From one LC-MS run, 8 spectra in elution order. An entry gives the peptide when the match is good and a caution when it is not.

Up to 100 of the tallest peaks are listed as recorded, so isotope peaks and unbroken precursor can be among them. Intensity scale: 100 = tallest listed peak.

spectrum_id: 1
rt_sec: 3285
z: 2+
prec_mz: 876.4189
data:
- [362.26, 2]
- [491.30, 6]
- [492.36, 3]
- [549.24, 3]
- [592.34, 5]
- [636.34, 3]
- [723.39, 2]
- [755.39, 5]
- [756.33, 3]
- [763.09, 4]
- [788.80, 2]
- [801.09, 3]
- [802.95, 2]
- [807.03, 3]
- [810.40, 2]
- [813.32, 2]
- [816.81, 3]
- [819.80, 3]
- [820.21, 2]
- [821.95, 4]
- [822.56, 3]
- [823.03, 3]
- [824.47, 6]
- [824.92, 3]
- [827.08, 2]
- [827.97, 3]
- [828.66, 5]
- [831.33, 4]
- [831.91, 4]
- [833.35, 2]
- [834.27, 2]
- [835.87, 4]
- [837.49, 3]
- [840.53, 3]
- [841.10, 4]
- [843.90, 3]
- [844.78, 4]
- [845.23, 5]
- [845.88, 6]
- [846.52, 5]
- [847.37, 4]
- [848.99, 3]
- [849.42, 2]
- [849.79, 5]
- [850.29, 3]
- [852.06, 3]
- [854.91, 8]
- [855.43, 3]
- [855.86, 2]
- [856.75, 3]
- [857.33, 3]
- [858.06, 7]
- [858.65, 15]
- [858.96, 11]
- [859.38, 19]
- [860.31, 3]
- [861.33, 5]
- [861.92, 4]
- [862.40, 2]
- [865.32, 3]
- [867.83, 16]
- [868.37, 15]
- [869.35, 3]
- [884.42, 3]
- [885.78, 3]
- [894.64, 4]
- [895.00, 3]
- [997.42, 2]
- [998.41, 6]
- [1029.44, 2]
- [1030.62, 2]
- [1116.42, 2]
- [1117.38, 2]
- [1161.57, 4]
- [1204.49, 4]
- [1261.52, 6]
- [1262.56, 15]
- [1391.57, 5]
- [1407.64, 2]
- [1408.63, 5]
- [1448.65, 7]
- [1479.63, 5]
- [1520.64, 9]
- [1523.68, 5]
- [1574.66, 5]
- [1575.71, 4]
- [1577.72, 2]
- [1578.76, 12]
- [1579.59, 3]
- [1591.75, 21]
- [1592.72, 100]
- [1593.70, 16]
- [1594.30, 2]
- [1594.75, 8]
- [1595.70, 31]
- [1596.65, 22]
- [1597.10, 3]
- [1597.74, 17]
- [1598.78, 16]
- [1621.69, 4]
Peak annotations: 549.24 is y5; 636.34 is y6 +S; 723.39 is y7 +S; 997.42 is y9 +NC(+57.02); 1261.52 is y11 +TY; 362.26 is b1 +(+304.21)-G; 491.30 is b2 +E; 592.34 is b3 +T; 755.39 is b4 +Y; 1029.44 is b6 +NC(+57.02); 1116.42 is b7 +S; 1407.64 is b10 +SGF; 1577.72 is b12 +AV; 865.32 is y8-H2O; 868.37 is prec-NH3 2+; 756.33 is b4 13C
What it could be:
- (+304.21)-GETYNC(+57.02)SSGFAVR: good
Elemental formula: C68[13C]7H115N19[15N]2O25S
Explained intensity: 10%
Cleavages seen: 9 of 12
Stretches of unproven order: N5-C6, G9-F10, A11-V12

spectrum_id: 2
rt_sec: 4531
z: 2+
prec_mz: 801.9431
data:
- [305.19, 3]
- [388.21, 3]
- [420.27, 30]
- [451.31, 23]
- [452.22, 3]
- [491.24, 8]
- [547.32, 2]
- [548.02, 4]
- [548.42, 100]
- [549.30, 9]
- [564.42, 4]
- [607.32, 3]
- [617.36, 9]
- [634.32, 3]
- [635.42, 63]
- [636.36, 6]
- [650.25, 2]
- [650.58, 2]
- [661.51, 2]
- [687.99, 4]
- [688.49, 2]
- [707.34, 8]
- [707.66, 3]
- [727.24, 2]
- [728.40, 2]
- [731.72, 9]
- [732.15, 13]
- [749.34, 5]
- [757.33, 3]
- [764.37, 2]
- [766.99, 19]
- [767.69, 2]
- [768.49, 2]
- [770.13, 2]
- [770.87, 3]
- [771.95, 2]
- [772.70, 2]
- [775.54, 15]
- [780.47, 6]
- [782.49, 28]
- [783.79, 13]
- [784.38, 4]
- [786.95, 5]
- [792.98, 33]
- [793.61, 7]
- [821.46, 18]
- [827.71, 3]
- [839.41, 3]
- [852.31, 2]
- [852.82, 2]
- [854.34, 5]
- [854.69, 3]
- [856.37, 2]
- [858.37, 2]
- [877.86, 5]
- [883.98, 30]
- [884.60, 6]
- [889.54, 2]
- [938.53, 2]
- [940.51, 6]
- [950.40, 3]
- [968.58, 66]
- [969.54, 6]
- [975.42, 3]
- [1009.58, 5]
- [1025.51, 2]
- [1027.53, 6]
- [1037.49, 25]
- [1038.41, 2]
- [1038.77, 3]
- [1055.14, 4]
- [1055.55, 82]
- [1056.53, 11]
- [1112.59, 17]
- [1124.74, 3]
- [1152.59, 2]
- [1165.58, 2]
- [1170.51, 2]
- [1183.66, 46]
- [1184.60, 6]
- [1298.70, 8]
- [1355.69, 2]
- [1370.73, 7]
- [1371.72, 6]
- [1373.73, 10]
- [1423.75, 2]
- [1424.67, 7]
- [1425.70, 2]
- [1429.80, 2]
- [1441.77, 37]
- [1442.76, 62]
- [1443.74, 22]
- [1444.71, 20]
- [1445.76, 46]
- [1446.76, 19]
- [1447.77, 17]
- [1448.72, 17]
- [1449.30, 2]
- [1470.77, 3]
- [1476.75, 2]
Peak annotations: 451.31 is y1 +K(+304.21); 548.42 is y2 +P; 635.42 is y3 +S; 782.49 is y4 +F; 968.58 is y5 +W; 1112.59 is y7 +GS; 1183.66 is y8 +A; 420.27 is b1 +(+304.21)-D; 491.24 is b2 +A; 821.46 is b5 +GSW; 1152.59 is b8 +FSP; 1165.58 is y8-H2O; 617.36 is b4-H2O; 950.40 is b6-H2O; 1037.49 is b7-H2O; 607.32 is a4; 940.51 is a6; 1027.53 is a7; 1055.55 is y6 or b7; 792.98 is prec-H2O 2+; 452.22 is y1 13C; 549.30 is y2 13C; 636.36 is y3 13C; 969.54 is y5 13C; 1038.41 is b7-H2O 13C; 1184.60 is y8 13C
What it could be:
- (+304.21)-DAGSWFSPK(+304.21): firm
Elemental formula: C62[13C]14H113N13[15N]4O20
Explained intensity: 52%
Cleavages seen: 7 of 8
Stretches of unproven order: G3-S4

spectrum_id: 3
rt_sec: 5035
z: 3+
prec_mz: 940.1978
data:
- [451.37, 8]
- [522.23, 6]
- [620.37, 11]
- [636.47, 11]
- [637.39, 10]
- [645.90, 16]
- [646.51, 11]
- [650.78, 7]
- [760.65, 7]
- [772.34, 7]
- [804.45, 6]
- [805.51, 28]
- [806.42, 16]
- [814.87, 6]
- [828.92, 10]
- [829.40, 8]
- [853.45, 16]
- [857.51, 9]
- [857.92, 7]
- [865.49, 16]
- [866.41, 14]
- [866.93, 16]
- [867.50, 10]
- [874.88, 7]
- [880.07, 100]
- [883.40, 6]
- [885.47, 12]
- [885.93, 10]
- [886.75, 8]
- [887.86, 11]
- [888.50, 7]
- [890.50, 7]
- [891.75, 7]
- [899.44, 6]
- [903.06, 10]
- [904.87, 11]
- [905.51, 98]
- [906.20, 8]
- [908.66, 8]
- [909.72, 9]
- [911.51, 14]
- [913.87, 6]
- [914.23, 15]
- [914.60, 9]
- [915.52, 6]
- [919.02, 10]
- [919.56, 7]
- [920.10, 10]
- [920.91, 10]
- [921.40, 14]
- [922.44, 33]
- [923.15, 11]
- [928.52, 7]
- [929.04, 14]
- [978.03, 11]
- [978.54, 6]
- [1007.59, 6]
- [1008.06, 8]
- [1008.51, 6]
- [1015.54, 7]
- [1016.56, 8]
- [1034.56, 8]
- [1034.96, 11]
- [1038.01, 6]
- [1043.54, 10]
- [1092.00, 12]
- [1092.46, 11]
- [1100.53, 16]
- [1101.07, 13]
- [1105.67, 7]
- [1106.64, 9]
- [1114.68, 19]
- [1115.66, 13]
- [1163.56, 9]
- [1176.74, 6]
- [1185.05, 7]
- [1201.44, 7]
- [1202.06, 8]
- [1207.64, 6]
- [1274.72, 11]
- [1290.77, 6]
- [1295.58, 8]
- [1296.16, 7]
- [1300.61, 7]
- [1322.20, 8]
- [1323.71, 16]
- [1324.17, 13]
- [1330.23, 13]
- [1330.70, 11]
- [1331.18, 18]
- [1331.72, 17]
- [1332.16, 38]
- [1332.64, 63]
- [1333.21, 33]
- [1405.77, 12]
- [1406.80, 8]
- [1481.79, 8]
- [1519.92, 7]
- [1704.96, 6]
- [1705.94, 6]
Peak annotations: 1034.56 is y6; 1105.67 is y7 +A; 1176.74 is y8 +A; 1290.77 is y9 +N; 645.90 is y9 2+; 1405.77 is y10 +D; 1704.96 is y12 +WL; 853.45 is y12 2+; 1008.06 is y15 2+ +PLV; 1100.53 is y17 2+ +GQ; 772.34 is y18 3+ +N(+0.98); 620.37 is b3 +(+304.21)-TVN(+0.98); 805.51 is b5 +GQ; 1015.54 is b7 +PL; 1114.68 is b8 +V; 1300.61 is b9 +W; 857.51 is b13 2+; 1016.56 is y6-H2O; 885.47 is b6-NH3; 806.42 is b5 13C; 1115.66 is b8 13C; 1406.80 is y10 13C; 1705.94 is y12 13C
What it could be:
- (+304.21)-TVN(+0.98)GQPLVWLDNAATTQK(+304.21)PR: good
Elemental formula: C113[13C]14H206N30[15N]4O37
Explained intensity: 20%
Cleavages seen: 11 of 19
Stretches of unproven order: T1-V2, G4-Q5, P6-L7, T15-R20

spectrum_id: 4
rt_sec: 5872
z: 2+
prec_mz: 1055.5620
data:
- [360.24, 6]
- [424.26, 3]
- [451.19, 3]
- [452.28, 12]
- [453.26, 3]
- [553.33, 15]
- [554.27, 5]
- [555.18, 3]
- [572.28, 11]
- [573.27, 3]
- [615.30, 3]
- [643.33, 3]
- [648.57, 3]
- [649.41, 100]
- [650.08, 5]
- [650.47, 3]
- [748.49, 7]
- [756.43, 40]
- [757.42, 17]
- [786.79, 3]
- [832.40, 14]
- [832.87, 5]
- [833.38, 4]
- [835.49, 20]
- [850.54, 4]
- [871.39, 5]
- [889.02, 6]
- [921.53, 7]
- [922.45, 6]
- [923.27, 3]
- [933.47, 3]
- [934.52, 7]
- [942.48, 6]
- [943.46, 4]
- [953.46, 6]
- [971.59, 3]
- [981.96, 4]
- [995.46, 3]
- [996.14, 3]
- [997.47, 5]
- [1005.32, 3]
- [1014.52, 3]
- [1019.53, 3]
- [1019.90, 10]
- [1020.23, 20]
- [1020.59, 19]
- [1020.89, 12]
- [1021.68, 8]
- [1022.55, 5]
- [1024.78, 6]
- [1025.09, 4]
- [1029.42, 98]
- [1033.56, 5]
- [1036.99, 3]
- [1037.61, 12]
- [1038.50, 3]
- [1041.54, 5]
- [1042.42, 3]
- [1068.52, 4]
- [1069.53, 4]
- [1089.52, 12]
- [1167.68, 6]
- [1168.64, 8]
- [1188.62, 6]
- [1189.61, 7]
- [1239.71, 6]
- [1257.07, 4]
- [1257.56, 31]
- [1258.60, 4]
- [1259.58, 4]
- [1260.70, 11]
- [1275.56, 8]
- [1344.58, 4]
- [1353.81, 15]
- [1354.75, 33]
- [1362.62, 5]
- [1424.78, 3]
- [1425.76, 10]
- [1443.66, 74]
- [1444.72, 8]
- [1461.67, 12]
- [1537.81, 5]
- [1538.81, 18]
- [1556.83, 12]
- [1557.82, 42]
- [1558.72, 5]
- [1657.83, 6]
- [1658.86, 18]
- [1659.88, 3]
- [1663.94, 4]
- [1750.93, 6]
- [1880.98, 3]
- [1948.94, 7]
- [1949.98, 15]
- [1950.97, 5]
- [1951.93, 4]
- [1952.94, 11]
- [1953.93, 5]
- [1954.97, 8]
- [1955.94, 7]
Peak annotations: nothing assigned
What it could be: unidentified

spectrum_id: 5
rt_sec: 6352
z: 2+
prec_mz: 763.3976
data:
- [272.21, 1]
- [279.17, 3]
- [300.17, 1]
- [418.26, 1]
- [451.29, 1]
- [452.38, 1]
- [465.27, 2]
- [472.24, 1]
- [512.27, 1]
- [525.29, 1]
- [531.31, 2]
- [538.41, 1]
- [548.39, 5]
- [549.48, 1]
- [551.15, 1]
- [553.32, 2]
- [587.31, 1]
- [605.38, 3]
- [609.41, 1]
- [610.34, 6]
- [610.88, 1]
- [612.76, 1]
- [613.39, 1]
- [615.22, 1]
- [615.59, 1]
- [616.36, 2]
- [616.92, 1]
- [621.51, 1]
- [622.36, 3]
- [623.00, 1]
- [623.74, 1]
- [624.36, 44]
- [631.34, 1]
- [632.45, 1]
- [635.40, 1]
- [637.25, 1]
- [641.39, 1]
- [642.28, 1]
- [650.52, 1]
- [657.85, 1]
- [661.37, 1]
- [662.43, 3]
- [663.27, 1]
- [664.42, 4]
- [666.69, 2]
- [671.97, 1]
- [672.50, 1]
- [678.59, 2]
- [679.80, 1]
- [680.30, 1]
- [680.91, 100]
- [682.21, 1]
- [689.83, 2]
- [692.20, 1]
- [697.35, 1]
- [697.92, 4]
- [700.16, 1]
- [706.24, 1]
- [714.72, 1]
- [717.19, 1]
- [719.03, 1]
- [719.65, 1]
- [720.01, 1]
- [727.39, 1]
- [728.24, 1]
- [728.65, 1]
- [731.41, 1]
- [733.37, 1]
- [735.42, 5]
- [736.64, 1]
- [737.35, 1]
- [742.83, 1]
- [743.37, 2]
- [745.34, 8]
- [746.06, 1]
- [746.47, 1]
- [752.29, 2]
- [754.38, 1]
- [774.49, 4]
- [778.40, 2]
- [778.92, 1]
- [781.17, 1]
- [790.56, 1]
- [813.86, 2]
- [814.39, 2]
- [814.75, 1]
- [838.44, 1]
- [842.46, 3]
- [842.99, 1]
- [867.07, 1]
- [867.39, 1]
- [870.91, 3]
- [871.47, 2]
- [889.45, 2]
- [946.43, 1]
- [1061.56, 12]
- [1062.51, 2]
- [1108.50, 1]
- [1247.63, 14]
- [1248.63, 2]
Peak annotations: 279.17 is y2 +LF; 752.29 is y6; 774.49 is b4; 1061.56 is b7 +DGD; 1247.63 is b8 +W; 871.47 is b5-H2O; 1062.51 is b7 13C; 1248.63 is b8 13C
What it could be:
- (+304.21)-INEIDGDWLF: good
Elemental formula: C65[13C]7H105N13[15N]2O21
Explained intensity: 13%
Cleavages seen: 3 of 9
Stretches of unproven order: I1-I4, D5-D7, L9-F10

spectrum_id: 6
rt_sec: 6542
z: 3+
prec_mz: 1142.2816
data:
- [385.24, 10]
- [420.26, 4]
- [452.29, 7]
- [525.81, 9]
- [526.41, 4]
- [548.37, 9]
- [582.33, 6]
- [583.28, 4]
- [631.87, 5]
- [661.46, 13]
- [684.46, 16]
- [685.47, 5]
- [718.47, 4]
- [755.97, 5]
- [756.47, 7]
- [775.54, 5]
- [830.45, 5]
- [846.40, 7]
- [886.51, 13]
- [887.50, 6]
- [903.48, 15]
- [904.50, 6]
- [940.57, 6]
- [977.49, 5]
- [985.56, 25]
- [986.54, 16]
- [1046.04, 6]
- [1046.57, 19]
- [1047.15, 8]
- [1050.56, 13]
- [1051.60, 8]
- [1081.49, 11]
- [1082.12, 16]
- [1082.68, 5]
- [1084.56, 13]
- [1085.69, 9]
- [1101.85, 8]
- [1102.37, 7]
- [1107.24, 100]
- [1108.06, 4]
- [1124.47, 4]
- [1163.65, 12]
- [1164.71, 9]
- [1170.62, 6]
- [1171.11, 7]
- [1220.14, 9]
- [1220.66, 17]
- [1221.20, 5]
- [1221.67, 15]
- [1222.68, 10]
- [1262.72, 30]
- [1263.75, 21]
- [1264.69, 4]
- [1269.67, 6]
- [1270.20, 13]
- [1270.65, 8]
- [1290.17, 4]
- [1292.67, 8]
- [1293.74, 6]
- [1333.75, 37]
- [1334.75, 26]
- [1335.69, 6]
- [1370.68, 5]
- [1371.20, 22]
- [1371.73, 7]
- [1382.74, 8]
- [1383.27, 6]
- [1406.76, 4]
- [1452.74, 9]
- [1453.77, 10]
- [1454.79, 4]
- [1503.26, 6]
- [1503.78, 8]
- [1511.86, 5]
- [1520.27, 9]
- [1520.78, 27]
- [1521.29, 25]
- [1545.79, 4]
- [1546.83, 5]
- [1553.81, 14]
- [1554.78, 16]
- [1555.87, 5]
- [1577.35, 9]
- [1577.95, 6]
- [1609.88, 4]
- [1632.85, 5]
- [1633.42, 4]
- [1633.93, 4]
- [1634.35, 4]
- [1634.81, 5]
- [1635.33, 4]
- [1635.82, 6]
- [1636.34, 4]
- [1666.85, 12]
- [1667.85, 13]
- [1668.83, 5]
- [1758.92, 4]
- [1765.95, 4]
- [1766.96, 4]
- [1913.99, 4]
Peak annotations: 385.24 is y3 +LPR; 684.46 is y6 +ALD; 886.51 is y8 +SD; 985.56 is y9 +V; 1084.56 is y10 +V; 1221.67 is y11 +H; 1292.67 is y12 +A; 1452.74 is y13 +C(+57.02); 1553.81 is y14 +T; 1666.85 is y15 +I; 1765.95 is y16 +V; 1046.04 is y19 2+ +PDL; 1081.49 is y20 2+ +A; 420.26 is b1 +(+304.21)-D; 548.37 is b3 +GA; 661.46 is b4 +I; 718.47 is b5 +G; 775.54 is b6 +G; 846.40 is b7 +A; 903.48 is b8 +G; 1050.56 is b9 +F; 525.81 is b9 2+; 1163.65 is b10 +L; 1262.72 is b11 +V; 1333.75 is b12 +A; 1545.79 is b14 +PD; 1170.62 is b21 2+; 1220.14 is b22 2+ +V; 1269.67 is b23 2+ +V; 1371.20 is b25 2+ +SD; 1520.78 is b28 2+ +ALD; 1453.77 is b27-H2O 2+; 685.47 is y6 13C; 887.50 is y8 13C; 904.50 is b8 13C; 1051.60 is b9 13C; 1085.69 is y10 13C; 1164.71 is b10 13C; 1222.68 is y11 13C; 1263.75 is b11 13C; 1293.74 is y12 13C; 1334.75 is b12 13C; 1554.78 is y14 13C; 1667.85 is y15 13C; 1766.96 is y16 13C
What it could be:
- (+304.21)-DGAIGGAGFLVAPDLVITC(+57.02)AHVVSDALDLPR picked at isotope +1: firm
Elemental formula: C146[13C]7H248N38[15N]2O46S
Explained intensity: 53%
Cleavages seen: 23 of 30
Stretches of unproven order: G2-A3, P13-D14, S24-D25, A26-D28, L29-R31

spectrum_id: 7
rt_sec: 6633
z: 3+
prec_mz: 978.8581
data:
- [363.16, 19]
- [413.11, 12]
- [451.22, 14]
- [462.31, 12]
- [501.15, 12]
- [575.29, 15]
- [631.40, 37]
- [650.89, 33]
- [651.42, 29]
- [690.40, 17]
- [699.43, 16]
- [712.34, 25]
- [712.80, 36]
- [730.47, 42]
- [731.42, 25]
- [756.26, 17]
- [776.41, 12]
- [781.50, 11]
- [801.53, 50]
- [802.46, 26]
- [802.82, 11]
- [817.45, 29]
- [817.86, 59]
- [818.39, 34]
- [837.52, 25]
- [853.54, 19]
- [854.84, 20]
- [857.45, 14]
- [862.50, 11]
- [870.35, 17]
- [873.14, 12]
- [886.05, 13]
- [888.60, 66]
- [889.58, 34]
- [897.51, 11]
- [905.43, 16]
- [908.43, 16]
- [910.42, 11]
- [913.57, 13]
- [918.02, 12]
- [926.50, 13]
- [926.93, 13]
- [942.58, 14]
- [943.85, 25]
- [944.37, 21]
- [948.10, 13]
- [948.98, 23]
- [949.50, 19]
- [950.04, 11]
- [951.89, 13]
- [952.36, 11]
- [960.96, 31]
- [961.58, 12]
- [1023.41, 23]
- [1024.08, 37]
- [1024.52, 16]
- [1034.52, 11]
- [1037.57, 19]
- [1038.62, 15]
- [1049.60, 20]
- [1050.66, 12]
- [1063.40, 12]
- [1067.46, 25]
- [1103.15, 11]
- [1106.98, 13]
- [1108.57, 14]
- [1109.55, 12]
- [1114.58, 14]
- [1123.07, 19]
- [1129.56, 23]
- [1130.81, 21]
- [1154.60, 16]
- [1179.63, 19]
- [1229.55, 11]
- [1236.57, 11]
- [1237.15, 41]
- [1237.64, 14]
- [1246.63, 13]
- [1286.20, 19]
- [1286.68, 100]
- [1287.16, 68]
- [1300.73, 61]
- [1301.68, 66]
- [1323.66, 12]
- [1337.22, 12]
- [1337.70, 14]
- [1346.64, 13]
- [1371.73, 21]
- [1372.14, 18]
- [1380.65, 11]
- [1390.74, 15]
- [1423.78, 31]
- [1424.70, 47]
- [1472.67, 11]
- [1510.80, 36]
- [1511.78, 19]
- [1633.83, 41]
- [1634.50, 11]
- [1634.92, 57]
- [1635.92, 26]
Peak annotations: 363.16 is y3 +TSR; 462.31 is y4 +V; 575.29 is y5 +L; 690.40 is y6 +D; 837.52 is y7 +F; 908.43 is y8 +A; 1037.57 is y9 +E; 1108.57 is y10 +A; 1179.63 is y11 +A; 1423.78 is y13 +PF; 712.80 is y13 2+; 1633.83 is y15 +PL; 817.86 is y15 2+; 910.42 is y17 2+ +DA; 1023.41 is y19 2+ +PE; 1287.16 is y25 2+; 631.40 is b4; 730.47 is b5 +V; 801.53 is b6 +A; 888.60 is b7 +S; 1114.58 is b9 +PE; 1300.73 is b11 +DA; 650.89 is b11 2+; 1510.80 is b13 +PL; 913.57 is b16 2+ +PFA; 948.98 is b17 2+ +A; 1123.07 is b20 2+ +EAF; 1236.57 is b22 2+ +DL; 1286.20 is b23 2+ +V; 731.42 is b5 13C; 802.46 is b6 13C; 889.58 is b7 13C; 1038.62 is y9 13C; 1109.55 is y10 13C; 1511.78 is b13 13C
What it could be:
- (+304.21)-GVAVVASPEDAPLPFAAEAFDLVTSR picked at isotope +1: firm
Elemental formula: C127[13C]7H210N30[15N]2O41
Explained intensity: 43%
Cleavages seen: 17 of 25
Stretches of unproven order: V2-V4, P8-E9, D10-A11, P12-L13, P14-F15, T24-R26

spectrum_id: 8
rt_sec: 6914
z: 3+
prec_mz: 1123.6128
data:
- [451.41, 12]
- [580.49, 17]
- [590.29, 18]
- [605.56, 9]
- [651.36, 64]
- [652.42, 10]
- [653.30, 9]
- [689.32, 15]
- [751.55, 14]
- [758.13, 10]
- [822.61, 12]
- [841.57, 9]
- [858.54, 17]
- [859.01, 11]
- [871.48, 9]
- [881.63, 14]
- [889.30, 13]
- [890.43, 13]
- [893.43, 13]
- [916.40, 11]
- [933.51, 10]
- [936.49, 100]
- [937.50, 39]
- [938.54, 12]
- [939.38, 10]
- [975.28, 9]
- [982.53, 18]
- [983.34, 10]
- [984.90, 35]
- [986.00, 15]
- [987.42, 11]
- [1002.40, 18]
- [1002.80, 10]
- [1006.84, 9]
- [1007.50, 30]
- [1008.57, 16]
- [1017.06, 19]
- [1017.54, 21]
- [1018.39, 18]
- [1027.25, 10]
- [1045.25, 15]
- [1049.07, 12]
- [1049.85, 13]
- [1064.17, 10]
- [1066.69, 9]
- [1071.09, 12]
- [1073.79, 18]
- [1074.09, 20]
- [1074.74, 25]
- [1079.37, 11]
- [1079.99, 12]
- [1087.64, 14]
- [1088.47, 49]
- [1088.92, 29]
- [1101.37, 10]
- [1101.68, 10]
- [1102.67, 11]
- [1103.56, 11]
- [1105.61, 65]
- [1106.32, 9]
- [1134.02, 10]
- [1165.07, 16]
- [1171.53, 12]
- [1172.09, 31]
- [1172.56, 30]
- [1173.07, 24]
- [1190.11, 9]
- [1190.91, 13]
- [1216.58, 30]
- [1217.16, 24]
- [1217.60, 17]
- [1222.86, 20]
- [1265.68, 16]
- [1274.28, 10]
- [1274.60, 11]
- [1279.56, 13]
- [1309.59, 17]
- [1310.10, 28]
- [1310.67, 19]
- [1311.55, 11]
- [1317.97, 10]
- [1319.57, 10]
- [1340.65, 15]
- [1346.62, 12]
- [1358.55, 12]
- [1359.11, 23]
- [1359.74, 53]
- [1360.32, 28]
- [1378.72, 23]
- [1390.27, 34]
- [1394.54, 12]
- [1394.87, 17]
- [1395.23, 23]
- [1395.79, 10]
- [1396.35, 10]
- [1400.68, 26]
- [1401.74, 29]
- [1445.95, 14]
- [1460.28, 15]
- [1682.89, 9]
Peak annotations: 451.41 is y1 +K(+304.21); 580.49 is y2 +E; 651.36 is y3 +A; 1007.50 is y7; 1265.68 is y23 2+; 858.54 is b15 2+; 1017.06 is b18 2+ +M(+15.99)VA; 1073.79 is b19 2+ +L; 1394.54 is b26 2+; 1103.56 is y8-NH3; 936.49 is y6 or b6; 1216.58 is y22 2+ or b22 2+; 652.42 is y3 13C; 1008.57 is y7 13C
What it could be:
- (+304.21)-SDVC(+57.02)AVPAAGIVAEAM(+15.99)VALTLADAVAEK(+304.21) picked at isotope +2: tentative

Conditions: In terms of species, the sample is from Streptomyces formicae. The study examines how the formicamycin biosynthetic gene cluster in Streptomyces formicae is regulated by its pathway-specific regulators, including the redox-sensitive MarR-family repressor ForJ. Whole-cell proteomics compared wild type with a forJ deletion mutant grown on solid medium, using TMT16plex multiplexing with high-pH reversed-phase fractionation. Proteins were proteolysed with trypsin. MS2 spectra: CID, acquired on Orbitrap Eclipse. Fragments were measured at unit resolution, so match them within 0.5 m/z.